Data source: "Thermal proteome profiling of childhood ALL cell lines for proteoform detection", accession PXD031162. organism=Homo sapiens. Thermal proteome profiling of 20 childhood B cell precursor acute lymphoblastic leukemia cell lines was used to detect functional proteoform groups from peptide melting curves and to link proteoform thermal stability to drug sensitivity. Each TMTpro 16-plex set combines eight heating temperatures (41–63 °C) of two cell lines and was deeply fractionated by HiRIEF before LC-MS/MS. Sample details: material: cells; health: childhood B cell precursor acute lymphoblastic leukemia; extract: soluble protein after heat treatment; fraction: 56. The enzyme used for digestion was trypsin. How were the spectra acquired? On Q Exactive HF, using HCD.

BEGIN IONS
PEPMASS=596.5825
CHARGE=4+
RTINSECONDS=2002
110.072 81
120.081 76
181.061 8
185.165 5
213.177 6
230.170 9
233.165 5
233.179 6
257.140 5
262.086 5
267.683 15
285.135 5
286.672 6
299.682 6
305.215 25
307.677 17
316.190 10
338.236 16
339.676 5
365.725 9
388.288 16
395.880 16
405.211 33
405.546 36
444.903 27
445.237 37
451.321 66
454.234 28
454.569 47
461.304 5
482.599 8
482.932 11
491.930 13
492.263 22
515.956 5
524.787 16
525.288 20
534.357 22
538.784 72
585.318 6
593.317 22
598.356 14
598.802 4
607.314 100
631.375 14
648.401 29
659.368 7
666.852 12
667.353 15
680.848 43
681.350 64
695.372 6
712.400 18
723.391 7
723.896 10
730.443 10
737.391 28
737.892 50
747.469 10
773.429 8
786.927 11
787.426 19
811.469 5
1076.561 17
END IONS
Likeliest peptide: (+304.21)-YREWHHFLVVNM(+15.99)K(+304.21)
Posterior probability: 0.99
Modifications: a TMTpro tag on the N-terminus, oxidation on M12 and a TMTpro tag on K13 | Chemical formula: C99[13C]14H169N25[15N]4O25S | Precursor mass error: +3.9 ppm | Matched intensity: 69% | Backbone bonds with an ion: 8 of 12 | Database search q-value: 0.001 | Protein's organism: Homo sapiens
Labelled peaks:
110.072 → Imm-H
120.081 → Imm-F
257.140 → internal-HF-28
262.086 → internal-NM(+15.99)
267.683 → y2-64(2+)
285.135 → internal-HF
299.682 → y2(2+)
305.215 → cleaved tag
405.211 → b6(3+)
405.546 → b6(3+) isotope
451.321 → y1
454.234 → b7(3+)
491.930 → b8(3+)
492.263 → b8(3+) isotope
534.357 → y2-64
538.784 → b5(2+)
598.356 → y2
598.802 → b6-17(2+)
607.314 → b6(2+)
648.401 → y3-64
680.848 → b7(2+)
681.350 → b7(2+) isotope
695.372 → y3-17
712.400 → y3
737.391 → b8(2+)
737.892 → b8(2+) isotope
747.469 → y4-64
786.927 → b9(2+)
787.426 → b9(2+) isotope
811.469 → y4
1076.561 → b5